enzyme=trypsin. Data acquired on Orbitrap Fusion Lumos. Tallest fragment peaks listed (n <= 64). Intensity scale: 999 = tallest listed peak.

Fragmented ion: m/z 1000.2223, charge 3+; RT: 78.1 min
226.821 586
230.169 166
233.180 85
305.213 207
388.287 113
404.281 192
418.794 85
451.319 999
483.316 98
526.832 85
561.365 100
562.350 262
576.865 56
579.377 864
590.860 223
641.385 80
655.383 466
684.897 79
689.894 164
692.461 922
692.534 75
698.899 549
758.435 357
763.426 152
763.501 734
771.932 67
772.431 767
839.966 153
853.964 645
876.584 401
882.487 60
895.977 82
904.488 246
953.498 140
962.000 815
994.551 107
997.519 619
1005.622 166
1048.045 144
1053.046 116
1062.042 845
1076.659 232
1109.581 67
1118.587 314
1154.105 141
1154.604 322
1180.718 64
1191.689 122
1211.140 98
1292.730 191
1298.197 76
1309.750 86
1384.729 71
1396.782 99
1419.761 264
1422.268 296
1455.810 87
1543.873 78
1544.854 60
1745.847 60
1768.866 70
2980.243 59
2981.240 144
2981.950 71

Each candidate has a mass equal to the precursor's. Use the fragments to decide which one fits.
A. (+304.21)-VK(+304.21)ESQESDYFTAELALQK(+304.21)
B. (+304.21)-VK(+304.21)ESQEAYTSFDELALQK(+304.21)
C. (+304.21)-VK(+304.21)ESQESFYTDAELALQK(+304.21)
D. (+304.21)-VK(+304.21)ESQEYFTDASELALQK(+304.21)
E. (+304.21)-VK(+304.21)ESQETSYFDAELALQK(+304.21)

Option C. Matched b and y ions per candidate: 23 for A, 22 for B, 30 for C, 19 for D and 23 for E.

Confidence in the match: confident
What each peak is:
305.21 tag ion
404.28 b(1)+
418.79 b(2)++
451.32 y(1)+
483.32 b(3)++
526.83 b(4)++
561.37 y(2)-H2O+
562.35 y(2)-NH3+
579.38 y(2)+
590.86 b(5)++
655.38 b(6)++
689.89 b(7)-H2O++
692.46 y(3)+
698.90 b(7)++
763.43 b(8)-H2O++
763.50 y(4)+
772.43 b(8)++
853.96 b(9)++
876.58 y(5)+
895.98 b(10)-NH3++
904.49 b(10)++
953.50 b(11)-NH3++
962.00 b(11)++
994.55 precursor-NH3+++
997.52 b(12)++
1005.62 y(6)+
1053.05 b(13)-H2O++
1062.04 b(13)++
1076.66 y(7)+
1109.58 b(14)-H2O++
1118.59 b(14)++
1154.11 b(15)++
1154.60 b(15)++ isotope
1180.72 b(5)+
1191.69 y(8)+
1292.73 y(9)+
1298.20 y(17)++
1309.75 b(6)+
1396.78 b(7)+
1455.81 y(10)+
1543.87 b(8)+